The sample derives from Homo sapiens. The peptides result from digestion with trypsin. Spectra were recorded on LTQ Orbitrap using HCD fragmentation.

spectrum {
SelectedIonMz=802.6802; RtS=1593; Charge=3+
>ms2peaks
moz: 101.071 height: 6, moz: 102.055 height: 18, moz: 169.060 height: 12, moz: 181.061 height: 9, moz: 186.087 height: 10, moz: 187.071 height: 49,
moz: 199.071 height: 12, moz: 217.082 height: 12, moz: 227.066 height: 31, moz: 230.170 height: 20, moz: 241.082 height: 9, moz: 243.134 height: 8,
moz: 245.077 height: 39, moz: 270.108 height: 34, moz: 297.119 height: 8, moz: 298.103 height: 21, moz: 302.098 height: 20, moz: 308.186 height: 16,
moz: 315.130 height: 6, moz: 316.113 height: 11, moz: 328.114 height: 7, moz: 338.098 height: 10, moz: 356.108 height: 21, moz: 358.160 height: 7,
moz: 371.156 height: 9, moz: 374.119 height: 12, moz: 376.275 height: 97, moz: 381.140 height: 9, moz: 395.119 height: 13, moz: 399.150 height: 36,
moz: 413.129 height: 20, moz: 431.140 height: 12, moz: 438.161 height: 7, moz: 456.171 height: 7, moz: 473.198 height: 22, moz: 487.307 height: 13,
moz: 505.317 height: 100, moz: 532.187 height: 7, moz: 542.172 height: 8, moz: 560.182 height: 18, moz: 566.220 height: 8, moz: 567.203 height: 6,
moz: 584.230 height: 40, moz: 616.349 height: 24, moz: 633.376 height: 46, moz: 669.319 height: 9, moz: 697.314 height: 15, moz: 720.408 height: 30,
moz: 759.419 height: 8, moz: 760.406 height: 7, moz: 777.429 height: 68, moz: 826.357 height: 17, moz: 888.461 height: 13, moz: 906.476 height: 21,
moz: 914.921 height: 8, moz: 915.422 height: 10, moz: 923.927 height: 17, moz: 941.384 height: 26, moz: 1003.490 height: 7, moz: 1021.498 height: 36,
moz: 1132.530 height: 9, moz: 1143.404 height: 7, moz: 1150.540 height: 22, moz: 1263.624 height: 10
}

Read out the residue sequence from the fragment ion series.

With a charge of 3+, the precursor at m/z 802.6802 amounts to 2405.019 Da as a neutral molecule.

y series, read from the C-terminus, beginning at water plus a proton (19.018):
y1 376.275: +357.257 = K(+229.16)
y2 505.317: +129.042 = E
y3 633.376: +128.059 = Q
y4 720.408: +87.032 = S
y5 777.429: +57.021 = G
y6 906.476: +129.047 = E
y7 1021.498: +115.022 = D
y8 1150.540: +129.042 = E
y9 1263.624: +113.084 = L/I
Gap from the last y ion to MH+: 1142.40 = an unassigned stretch

b series, reading in from the N-terminus, initial value a proton (1.007):
b2 245.077: +244.070 = a gap that could be D + E, or M(+15.99) + P
b3 374.119: +129.042 = E
b4 431.140: +57.021 = G
b5 560.182: +129.042 = E
b? 1143.404: +583.222 = an unassigned stretch

Putting the steps together: <gap 244.070>EGE<gap 583.222>LEDEGSQEK(+229.16). This is not a full sequence. Mass does not tell L from I, so L stands for either.

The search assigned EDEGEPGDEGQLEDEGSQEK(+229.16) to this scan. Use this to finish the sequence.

244.070 Da is ED, whose residues add up to 244.070.
583.222 Da is PGDEGQ, whose residues add up to 583.224.
Its calculated mass is 2405.019 Da, and the precursor gives 2405.019.

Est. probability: 99%
Assigned peaks: 101.071 = immonium Q, 102.055 = a1, 169.060 = int EG-H2O, 186.087 = int GQ, 187.071 = int EG, 217.082 = a2, 227.066 = b2-H2O, 230.170 = tag ion, 243.134 = int LE, 245.077 = b2, 270.108 = int PGD, 297.119 = int EGQ-H2O, 298.103 = int EGE-H2O, 302.098 = int DEG, 308.186 = y3-H2O²⁺, 315.130 = int EGQ, 316.113 = int EGE, 356.108 = b3-H2O, 358.160 = int LED, 374.119 = b3, 376.275 = y1, 399.150 = int EPGD, 413.129 = b4-H2O, 431.140 = b4, 456.171 = int PGDEG, 487.307 = y2-H2O, 505.317 = y2, 532.187 = a5, 542.172 = b5-H2O, 560.182 = b5, 584.230 = int PGDEGQ, 616.349 = y3-NH3, 633.376 = y3, 720.408 = y4, 759.419 = y5-H2O, 760.406 = y5-NH3, 777.429 = y5, 888.461 = y6-H2O, 906.476 = y6, 914.921 = y15-H2O²⁺, 915.422 = y15-NH3²⁺, 923.927 = y15²⁺, 1003.490 = y7-H2O, 1021.498 = y7, 1132.530 = y8-H2O, 1143.404 = b11, 1150.540 = y8, 1263.624 = y9